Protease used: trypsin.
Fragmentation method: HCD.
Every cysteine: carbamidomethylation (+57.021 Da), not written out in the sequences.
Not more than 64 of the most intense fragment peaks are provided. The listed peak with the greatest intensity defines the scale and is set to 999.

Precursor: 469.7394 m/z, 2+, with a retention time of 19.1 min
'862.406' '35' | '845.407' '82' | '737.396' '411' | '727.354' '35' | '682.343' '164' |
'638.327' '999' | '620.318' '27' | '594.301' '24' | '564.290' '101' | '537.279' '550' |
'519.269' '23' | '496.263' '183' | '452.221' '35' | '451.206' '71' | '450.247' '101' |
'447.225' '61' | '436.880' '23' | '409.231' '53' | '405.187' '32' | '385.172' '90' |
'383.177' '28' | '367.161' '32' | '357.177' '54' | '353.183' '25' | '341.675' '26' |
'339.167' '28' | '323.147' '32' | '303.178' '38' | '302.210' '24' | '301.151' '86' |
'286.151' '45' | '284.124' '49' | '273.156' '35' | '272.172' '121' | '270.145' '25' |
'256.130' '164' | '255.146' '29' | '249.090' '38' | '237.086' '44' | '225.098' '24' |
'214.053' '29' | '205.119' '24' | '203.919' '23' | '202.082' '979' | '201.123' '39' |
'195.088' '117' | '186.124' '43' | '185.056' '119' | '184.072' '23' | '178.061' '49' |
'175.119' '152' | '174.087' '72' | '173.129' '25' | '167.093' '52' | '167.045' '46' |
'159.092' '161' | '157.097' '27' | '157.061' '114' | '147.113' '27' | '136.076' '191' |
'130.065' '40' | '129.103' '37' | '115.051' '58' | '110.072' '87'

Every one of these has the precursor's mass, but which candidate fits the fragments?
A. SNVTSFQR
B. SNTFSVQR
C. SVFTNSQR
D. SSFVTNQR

SNVTSFQR (A). Ion matches (b and y): 8 for A, 4 for B, 2 for C and 2 for D.

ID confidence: very strong
Assigned peaks:
int. VT-CO 173.129
a2 174.087
y1 175.119
b2-H2O 184.072
b2-NH3 185.056
int. VT 201.123
b2 202.082
a3 273.156
b3-NH3 284.124
y2-NH3 286.151
b3 301.151
y2 303.178
b4-NH3 385.172
y3 450.247
y4-H2O 519.269
y4 537.279
y5-H2O 620.318
y5 638.327
y6 737.396